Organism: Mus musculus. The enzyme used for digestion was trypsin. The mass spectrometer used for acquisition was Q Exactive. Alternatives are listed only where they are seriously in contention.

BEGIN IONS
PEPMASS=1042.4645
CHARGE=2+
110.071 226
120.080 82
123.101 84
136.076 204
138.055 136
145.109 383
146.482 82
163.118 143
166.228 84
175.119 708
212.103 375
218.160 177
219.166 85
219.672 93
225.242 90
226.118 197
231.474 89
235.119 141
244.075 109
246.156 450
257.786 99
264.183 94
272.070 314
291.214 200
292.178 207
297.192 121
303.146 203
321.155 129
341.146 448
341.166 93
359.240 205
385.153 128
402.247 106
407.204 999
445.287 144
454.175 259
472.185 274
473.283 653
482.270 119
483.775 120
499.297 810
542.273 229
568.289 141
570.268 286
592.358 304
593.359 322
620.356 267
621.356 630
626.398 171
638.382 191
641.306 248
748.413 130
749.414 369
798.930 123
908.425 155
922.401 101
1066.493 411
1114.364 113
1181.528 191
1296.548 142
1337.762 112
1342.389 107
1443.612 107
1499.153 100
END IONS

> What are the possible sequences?
[+144.1021]-FDYAFDDSAPNEMVYR
Match confidence: very high, 99%
Alternatives: none close

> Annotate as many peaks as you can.
120.08 = imm. F, 136.08 = imm. Y, 145.11 = cleaved tag, 175.12 = y1+, 264.18 = a1+, 292.18 = b1+, 321.16 = y2-NH3+, 341.15 = int. PNE, 407.20 = b2+, 472.19 = int. PNEM, 542.27 = a3+, 568.29 = y4+, 570.27 = b3+, 641.31 = b4+, 908.43 = y7+, 1066.49 = y9+, 1181.53 = y10+, 1296.55 = y11+, 1443.61 = y12+